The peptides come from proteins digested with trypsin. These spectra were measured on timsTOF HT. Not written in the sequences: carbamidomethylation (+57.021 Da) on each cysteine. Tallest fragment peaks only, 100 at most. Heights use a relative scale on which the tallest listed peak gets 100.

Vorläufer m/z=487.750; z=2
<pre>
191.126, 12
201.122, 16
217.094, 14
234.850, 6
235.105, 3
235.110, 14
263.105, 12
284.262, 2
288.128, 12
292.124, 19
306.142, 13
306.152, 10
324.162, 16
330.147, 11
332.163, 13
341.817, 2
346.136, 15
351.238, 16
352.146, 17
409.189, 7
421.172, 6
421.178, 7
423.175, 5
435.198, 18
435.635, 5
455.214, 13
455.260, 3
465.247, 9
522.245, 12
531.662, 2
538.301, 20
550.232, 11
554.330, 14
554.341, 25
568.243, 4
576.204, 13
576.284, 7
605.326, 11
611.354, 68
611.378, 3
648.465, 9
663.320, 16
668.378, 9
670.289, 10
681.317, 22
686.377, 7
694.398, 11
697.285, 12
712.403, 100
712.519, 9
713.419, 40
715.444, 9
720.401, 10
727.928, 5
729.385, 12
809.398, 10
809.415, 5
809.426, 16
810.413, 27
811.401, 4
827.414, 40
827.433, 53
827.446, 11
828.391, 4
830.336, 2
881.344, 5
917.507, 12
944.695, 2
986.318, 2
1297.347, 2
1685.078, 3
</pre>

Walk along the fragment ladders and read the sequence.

The precursor, m/z 487.750 with charge state 2+, has neutral mass 973.485 Da.

The y series goes from the C-terminus, and its starting value is water plus a proton (19.018):
y? 554.330: +535.312 = a gap that this step does not resolve
y? 611.354: +57.024 = G
y? 712.403: +101.049 = T
y? 827.433: +115.030 = D
Beyond the last y ion, up to the whole peptide (MH+): 147.06 = F

b series, reading in from the N-terminus, initial value a proton (1.007):
b2 263.105: +262.098 = a mass that would fit D + F, or M + M
b4 421.172: +158.067 = a mass that would fit A + S, or G + T
b5 568.243: +147.071 = F
b7 828.391: +260.148 = a mass that would fit F + L/I
Last b ion to MH+ minus water: 128.09 = K

So far the sequence reads FDTGF<260.148>K, with masses in place of the unread parts.

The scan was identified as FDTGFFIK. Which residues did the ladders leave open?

FI accounts for the 260.148 gap (calc. 260.152).
Its calculated mass is 973.491 Da, and the precursor gives 973.485.

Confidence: 0.99
Peak identities: 712.40 -> y6, 611.35 -> y5, 827.43 -> y7, 810.41 -> y7-NH3, 346.14 -> b3-H2O, 235.11 -> a2, 554.33 -> y4, 697.29 -> b6-H2O, 263.11 -> b2, 550.23 -> b5-H2O, 694.40 -> y6-H2O, 465.25 -> internal GFFI, 421.17 -> b4, 809.42 -> y7-H2O, 568.24 -> b5, 828.39 -> b7